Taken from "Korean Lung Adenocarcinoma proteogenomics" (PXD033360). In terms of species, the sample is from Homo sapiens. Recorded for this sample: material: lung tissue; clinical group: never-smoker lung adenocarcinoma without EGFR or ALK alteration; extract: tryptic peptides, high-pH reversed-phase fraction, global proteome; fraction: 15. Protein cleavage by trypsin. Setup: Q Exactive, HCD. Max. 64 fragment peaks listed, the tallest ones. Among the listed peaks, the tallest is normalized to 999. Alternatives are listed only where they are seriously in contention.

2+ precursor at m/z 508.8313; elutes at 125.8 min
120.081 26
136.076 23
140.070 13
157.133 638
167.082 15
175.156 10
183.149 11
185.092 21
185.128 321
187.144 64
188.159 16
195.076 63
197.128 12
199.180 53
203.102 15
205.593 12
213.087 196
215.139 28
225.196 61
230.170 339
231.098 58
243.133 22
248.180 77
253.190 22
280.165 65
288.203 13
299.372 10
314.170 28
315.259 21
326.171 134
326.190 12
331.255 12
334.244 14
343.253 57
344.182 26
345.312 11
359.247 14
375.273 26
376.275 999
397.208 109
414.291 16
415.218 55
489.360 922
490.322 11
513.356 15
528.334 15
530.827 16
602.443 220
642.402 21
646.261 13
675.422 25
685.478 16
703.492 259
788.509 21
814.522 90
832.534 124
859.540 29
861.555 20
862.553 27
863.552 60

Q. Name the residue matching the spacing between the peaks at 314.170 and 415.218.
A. Observed difference: 101.048. Matching residue: threonine (T). Residue mass: 101.048.

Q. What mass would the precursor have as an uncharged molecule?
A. 1015.648 Da, from (m/z − 1.00728) × 2.

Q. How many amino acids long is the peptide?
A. 7 amino acid residues.

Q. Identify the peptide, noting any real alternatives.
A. ALETLIK(tmt) (fairly confident, 85%); or AIETLIK(tmt) (doubtful, 10%)

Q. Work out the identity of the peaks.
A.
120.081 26 ?
136.076 23 ?
140.070 13 ?
157.133 638 a2
167.082 15 ?
175.156 10 ?
183.149 11 ?
185.092 21 ?
185.128 321 b2
187.144 64 int TL-CO
188.159 16 ?
195.076 63 ?
197.128 12 int TL-H2O
199.180 53 ?
203.102 15 int ET-CO
205.593 12 ?
213.087 196 int ET-H2O
215.139 28 int TL
225.196 61 ?
230.170 339 whole tag
231.098 58 int ET
243.133 22 int LE
248.180 77 ?
253.190 22 ?
280.165 65 ?
288.203 13 ?
299.372 10 ?
314.170 28 b3
315.259 21 ?
326.171 134 int LET-H2O
326.190 12 ?
331.255 12 ?
334.244 14 ?
343.253 57 ?
344.182 26 int LET
345.312 11 ?
359.247 14 y1-NH3
375.273 26 ?
376.275 999 y1
397.208 109 b4-H2O
414.291 16 ?
415.218 55 b4
489.360 922 y2
490.322 11 ?
513.356 15 ?
528.334 15 ?
530.827 16 ?
602.443 220 y3
642.402 21 ?
646.261 13 ?
675.422 25 ?
685.478 16 y4-H2O
703.492 259 y4
788.509 21 ?
814.522 90 y5-H2O
832.534 124 y5
859.540 29 ?
861.555 20 ?
862.553 27 ?
863.552 60 ?

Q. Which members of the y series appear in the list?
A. y1, y2, y3, y4 and y5.